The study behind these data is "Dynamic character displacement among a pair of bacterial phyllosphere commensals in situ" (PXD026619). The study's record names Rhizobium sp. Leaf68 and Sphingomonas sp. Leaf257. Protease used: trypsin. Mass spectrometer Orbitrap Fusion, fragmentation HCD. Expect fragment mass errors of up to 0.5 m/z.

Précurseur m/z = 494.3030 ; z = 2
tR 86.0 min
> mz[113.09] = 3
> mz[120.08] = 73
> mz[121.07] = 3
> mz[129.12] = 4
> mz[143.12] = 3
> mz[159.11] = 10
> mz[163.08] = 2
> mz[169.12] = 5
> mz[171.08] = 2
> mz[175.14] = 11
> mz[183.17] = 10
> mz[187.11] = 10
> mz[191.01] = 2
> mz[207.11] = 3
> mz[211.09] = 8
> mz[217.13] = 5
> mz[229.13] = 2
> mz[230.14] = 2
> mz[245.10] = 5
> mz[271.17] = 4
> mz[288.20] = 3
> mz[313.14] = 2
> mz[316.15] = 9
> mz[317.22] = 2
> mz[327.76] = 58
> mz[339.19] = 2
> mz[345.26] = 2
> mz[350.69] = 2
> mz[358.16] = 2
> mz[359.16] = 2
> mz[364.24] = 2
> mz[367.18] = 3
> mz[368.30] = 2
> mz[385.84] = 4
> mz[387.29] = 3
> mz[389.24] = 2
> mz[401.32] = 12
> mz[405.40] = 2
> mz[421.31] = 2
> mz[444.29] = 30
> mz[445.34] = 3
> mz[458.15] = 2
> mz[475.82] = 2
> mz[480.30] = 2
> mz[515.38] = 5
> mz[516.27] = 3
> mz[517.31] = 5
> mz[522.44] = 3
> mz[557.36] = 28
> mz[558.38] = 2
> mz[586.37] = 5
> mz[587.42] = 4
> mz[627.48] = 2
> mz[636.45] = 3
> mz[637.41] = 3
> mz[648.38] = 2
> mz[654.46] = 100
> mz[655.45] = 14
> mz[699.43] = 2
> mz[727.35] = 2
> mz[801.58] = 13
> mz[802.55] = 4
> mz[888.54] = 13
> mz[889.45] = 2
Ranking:
- VSFPLGVLR, probability 0.99
Modified residues: none; Monoisotopic mass: 986.5913 Da; Matched intensity: 77%; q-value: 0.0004; Observed mass: 986.591 Da
Interpreted peaks:
m/z 120.08: F immonium
m/z 159.11: a2
m/z 169.12: b2-H2O
m/z 175.14: y1
m/z 187.11: b2
m/z 271.17: y2-NH3
m/z 288.20: y2
m/z 316.15: b3-H2O
m/z 327.76: y6²⁺
m/z 387.29: y3
m/z 401.32: y7²⁺
m/z 444.29: y4
m/z 445.34: y4+i
m/z 557.36: y5
m/z 558.38: y5+i
m/z 636.45: y6-H2O
m/z 637.41: y6-NH3
m/z 654.46: y6
m/z 655.45: y6+i
m/z 801.58: y7
m/z 802.55: y7+i
m/z 888.54: y8
m/z 889.45: y8+i